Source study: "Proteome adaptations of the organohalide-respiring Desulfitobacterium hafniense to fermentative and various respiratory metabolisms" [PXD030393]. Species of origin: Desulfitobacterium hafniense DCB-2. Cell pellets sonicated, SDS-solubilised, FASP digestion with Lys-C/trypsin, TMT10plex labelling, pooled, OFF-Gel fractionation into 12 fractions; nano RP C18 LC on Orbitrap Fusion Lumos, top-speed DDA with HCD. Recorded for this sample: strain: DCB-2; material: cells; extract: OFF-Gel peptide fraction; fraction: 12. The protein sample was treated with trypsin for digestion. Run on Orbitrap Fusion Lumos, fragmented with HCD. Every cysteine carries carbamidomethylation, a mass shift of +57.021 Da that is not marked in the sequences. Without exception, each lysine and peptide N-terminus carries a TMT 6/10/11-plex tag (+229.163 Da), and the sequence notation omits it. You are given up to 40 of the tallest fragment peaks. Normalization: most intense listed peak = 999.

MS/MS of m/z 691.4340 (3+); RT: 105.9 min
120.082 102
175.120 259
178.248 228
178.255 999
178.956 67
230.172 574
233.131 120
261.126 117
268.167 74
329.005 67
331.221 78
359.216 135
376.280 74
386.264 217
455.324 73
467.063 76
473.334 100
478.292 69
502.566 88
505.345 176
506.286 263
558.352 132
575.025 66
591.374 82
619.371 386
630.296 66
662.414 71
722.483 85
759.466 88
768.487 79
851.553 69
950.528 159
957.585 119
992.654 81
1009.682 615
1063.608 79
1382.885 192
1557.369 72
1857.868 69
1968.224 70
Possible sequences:
1. EFLAPYLPKPVAIR [near certain]
Modifications: only the fixed ones | Theoretical neutral mass: 2071.2600 Da | Precursor mass error: +9.7 ppm | Explained intensity: 58% | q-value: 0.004 | Protein: Probable glycine dehydrogenase (decarboxylating) subunit 2 (gcvPB, B8FT30) | Order not fixed by the main ion series: P5-Y6, P8-K9, P10-I13
Explained peaks: F immonium at 120.082, y1 at 175.120, cleaved tag at 230.172, int PY-CO at 233.131, int PY at 261.126, int PVA at 268.167, a1 at 331.221, b1 at 359.216, int PK at 455.324, a2 at 478.292, y7++ at 505.345, b2 at 506.286, a3 at 591.374, b3 at 619.371, int PKPVA at 722.483, b9++ at 759.466, b6 at 950.528, y7-NH3 at 992.654, y7 at 1009.682, b7 at 1063.608, y10 at 1382.885